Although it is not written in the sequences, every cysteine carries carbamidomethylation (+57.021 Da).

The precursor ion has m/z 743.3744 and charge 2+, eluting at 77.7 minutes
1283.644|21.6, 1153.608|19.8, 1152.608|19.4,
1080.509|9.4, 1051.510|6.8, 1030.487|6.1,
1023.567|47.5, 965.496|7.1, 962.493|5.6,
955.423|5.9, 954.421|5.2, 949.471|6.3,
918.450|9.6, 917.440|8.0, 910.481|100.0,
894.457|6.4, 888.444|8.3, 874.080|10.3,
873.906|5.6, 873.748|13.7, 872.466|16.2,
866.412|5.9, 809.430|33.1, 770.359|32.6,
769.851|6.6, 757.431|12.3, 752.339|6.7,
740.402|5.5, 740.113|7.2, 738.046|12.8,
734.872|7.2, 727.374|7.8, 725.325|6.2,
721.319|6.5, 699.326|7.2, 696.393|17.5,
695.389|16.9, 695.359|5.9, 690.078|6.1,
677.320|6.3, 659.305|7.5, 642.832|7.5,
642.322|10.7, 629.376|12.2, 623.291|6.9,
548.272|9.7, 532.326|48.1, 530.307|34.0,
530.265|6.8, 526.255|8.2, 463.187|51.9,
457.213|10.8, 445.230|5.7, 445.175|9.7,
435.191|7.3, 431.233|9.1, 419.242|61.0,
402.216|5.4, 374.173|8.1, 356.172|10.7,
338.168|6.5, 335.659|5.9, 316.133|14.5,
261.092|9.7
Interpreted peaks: {"419.242": "y3+ +PFR", "532.326": "y4+ +L", "695.389": "y5+ +Y", "809.430": "y6+ +N", "910.481": "y7+ +T", "1023.567": "y8+ +I", "1152.608": "y9+ +E", "1283.644": "y10+ +M", "642.322": "y10++", "463.187": "b4+", "677.320": "b6+ +IT", "954.421": "b8+ +NY", "402.216": "y3-NH3+", "316.133": "b3-H2O+", "445.175": "b4-H2O+", "659.305": "b6-H2O+", "435.191": "a4+", "261.092": "internal ME", "374.173": "internal MEI", "955.423": "b8+ isotope", "1153.608": "y9+ isotope"}
Putative IDs:
* TTMEITNYLPFR	99%
Modifications: none
Elemental formula: C67H104N16O20S
Calculated mass: 1484.7334 Da
Precursor error: +0.6 ppm
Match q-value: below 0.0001

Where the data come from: The origin of the sample is Adineta vaga. The sample: material: whole animal soluble protein extract. Protein cleavage by trypsin. Measurements were performed with timsTOF Pro as the instrument.